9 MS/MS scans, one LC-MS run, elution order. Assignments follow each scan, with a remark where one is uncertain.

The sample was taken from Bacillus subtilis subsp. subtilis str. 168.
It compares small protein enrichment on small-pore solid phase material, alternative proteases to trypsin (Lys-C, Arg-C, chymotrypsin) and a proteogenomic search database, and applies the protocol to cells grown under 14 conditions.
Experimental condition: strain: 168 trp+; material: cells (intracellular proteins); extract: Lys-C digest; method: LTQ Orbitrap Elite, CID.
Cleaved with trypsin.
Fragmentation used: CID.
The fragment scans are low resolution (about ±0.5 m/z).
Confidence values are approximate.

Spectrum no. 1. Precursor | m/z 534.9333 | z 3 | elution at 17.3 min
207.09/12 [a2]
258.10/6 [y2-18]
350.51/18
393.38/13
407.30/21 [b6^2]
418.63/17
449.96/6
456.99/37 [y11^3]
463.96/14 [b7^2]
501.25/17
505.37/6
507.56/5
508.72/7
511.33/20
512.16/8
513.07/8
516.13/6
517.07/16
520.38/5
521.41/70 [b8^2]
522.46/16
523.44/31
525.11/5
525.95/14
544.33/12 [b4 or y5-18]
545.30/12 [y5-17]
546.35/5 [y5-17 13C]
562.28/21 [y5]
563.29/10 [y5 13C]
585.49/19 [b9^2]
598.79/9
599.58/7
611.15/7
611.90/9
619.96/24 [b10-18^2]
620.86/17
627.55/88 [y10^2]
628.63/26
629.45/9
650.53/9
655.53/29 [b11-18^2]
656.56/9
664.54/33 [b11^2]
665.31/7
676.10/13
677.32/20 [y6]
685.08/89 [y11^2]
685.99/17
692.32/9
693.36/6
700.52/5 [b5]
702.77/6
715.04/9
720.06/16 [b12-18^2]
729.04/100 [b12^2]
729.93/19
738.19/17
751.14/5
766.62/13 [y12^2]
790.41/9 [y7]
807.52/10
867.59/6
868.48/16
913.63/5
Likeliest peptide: AYDH(cam)RILDQSAEK (confidence 50%); else (cam)-AYDHRILDQSAEK (confidence 15%); else AYD(cam)HRILDQSAEK (confidence 5%)

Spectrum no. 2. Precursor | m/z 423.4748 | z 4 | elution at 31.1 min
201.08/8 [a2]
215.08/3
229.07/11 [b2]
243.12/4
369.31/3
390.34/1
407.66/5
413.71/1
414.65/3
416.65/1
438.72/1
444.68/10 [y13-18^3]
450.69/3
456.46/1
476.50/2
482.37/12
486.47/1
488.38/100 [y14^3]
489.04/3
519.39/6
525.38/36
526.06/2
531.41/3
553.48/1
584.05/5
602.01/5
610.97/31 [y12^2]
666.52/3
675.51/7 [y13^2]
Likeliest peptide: VELEN(deam)GHTVLAHVSGK (confidence 75%)

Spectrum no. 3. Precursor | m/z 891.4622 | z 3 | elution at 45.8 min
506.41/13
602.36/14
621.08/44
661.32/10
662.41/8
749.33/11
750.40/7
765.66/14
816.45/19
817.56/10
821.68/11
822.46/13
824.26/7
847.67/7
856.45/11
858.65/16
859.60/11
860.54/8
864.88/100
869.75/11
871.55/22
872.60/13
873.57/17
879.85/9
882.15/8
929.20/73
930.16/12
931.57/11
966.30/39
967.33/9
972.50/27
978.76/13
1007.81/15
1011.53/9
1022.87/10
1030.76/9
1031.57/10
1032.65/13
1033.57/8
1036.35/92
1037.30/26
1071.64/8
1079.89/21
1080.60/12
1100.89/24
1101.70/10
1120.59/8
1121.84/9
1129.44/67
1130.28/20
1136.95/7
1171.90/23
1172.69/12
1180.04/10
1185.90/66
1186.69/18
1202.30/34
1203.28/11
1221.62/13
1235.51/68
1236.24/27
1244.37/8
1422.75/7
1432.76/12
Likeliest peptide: unknown

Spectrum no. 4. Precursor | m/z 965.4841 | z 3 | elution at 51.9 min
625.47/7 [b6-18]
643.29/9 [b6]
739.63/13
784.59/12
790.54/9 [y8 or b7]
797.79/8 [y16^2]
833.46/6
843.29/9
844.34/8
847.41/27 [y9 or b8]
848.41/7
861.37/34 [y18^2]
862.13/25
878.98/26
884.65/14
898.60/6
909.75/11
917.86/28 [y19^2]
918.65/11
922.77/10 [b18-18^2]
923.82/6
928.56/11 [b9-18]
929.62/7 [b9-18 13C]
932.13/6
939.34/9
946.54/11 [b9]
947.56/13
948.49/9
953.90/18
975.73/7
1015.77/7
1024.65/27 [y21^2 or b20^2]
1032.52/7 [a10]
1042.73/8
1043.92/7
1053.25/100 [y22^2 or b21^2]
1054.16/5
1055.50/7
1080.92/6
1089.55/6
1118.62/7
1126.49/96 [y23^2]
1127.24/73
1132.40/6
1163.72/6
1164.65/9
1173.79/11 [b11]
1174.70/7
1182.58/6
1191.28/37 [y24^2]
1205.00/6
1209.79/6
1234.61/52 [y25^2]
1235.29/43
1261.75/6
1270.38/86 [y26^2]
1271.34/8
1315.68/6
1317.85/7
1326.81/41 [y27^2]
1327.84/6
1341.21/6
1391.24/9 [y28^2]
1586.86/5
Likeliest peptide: LEIASEFGVNLGADTTSRAN(deam)GSVGGEITK (confidence 85%)

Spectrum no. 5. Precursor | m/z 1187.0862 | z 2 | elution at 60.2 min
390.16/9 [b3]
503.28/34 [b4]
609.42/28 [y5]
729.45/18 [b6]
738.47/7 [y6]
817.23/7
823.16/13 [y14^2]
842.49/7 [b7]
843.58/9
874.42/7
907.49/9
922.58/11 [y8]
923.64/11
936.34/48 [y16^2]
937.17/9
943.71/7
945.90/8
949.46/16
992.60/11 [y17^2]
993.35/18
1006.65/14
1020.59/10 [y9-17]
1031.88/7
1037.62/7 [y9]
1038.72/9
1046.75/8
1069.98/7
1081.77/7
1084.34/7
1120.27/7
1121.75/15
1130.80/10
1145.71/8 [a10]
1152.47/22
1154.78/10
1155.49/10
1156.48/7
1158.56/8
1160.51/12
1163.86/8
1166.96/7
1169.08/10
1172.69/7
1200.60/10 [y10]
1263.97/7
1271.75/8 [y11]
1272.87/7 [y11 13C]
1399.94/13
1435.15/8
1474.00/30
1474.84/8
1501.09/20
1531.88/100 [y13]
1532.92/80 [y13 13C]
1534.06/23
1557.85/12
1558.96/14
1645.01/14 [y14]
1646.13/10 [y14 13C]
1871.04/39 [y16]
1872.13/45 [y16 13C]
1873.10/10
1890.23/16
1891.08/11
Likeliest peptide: (+26)-AYELPELPYAYDALEPHIDK (confidence 65%)

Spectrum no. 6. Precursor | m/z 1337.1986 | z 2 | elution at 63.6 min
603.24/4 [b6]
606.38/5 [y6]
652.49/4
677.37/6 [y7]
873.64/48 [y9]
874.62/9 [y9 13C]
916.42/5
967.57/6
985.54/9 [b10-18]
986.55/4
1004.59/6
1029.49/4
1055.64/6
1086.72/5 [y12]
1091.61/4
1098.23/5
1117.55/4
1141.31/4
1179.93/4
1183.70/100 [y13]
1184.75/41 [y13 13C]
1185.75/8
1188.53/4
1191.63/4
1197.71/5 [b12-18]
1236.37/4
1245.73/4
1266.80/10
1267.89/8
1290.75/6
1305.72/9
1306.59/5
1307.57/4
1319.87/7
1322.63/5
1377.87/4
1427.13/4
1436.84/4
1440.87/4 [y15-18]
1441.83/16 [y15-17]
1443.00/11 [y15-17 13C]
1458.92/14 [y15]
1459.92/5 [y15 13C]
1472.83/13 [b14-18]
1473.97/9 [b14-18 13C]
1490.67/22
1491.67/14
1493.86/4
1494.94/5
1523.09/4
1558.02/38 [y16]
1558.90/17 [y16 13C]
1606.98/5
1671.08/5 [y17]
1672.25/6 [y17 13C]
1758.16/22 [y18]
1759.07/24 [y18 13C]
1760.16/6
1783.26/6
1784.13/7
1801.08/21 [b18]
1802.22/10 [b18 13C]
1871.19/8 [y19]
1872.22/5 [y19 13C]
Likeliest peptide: ALN(deam)GMDSLLSIVQM(ox)PGGVPVATTSIGK (confidence 80%)

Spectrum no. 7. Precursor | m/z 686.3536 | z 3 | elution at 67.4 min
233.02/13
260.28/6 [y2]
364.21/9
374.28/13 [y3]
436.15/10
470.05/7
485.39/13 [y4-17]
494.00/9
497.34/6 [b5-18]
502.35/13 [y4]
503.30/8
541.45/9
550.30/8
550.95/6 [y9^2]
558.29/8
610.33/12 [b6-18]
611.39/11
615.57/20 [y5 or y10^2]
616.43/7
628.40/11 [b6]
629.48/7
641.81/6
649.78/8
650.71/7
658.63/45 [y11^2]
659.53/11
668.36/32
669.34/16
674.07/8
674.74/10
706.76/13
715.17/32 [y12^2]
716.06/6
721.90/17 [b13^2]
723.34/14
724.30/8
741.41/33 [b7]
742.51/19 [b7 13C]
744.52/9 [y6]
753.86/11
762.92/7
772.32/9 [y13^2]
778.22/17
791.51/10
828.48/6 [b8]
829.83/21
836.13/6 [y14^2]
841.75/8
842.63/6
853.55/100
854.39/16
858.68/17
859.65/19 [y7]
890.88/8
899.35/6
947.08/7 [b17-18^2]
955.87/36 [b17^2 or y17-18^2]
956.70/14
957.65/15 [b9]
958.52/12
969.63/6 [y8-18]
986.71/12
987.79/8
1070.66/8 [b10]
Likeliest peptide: EGAEQIISEIQN(deam)Q(deam)LQNLK (confidence 40%); else EGAEQIISEIQ(deam)NQ(deam)LQNLK (confidence 40%); else EGAEQIISEIQ(deam)N(deam)QLQNLK (confidence 10%)

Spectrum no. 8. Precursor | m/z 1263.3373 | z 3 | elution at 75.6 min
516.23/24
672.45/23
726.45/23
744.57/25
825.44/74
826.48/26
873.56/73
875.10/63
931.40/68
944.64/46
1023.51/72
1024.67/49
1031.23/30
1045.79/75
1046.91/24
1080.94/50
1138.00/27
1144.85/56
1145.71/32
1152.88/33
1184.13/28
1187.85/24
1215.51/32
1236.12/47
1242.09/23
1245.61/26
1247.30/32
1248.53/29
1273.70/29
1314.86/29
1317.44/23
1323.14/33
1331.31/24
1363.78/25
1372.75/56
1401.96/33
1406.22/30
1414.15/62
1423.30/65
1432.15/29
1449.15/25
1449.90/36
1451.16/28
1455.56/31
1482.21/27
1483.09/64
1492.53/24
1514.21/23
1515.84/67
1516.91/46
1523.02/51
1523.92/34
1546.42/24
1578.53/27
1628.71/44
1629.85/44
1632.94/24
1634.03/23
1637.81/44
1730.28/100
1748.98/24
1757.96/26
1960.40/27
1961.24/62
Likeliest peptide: not identified

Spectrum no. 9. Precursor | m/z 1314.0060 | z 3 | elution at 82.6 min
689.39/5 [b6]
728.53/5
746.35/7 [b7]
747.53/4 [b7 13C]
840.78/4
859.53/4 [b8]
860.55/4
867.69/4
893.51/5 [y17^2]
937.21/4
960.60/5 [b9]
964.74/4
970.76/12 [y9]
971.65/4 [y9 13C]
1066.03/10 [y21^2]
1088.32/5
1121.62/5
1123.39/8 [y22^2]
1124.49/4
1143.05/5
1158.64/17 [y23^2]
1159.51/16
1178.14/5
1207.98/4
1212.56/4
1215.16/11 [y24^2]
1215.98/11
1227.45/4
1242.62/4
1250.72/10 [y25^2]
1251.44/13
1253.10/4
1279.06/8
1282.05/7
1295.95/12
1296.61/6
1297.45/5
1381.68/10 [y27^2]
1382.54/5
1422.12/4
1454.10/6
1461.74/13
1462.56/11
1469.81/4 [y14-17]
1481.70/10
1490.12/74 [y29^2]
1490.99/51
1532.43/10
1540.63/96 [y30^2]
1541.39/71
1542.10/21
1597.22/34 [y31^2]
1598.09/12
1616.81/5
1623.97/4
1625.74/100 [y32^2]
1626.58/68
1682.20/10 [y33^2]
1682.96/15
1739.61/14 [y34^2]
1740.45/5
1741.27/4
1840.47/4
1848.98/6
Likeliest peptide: FLEADIGITGC(cam)NFAIADTGSVSLVTNEGN(deam)GRLVSTLPK as its M+2 isotope (confidence 55%); else FLEADIGITGC(cam)NFAIADTGSVSLVTN(deam)EGNGRLVSTLPK as its M+2 isotope (confidence 5%)